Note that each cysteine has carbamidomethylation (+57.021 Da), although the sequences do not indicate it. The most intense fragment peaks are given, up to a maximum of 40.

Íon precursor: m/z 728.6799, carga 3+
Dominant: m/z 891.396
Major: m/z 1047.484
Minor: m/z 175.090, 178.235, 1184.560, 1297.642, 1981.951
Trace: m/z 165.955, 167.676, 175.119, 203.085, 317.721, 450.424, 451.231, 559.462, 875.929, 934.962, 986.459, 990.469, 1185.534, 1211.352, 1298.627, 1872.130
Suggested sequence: MANTQQNVLHGVPNNDFER (0.90)
PTMs: none; Elemental formula: C91H142N30O31S; Bond coverage: 7 of 18; From protein: Uncharacterized protein LOC113507609 isoform X1 (LOC113507609, A0A7E5X1H3); Protein's organism: Trichoplusia ni; Neutral mass: 2183.018 Da; Residues the ladder does not order: M1-A2, N3-V8, L9-H10, P13-D16, F17-E18
Interpreted peaks:
- 175.12: y1
- 451.23: y3
- 891.40: y7
- 990.47: y8
- 1047.48: y9
- 1297.64: y11
- 1981.95: y17
- 203.09: b2
- 175.09: a2

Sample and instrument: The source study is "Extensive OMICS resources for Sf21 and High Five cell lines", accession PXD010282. Species in the dataset: Spodoptera frugiperda and Trichoplusia ni. Conditions of this sample: strain: High Five; material: cells; extract: tryptic peptides, high pH reversed-phase prefractionated; method: MaxQuant Andromeda peak list, HCD FTMS. Proteolytic enzyme: trypsin. Peaks come from MaxQuant's processed lists, in which most multiply charged fragments are given as 1+.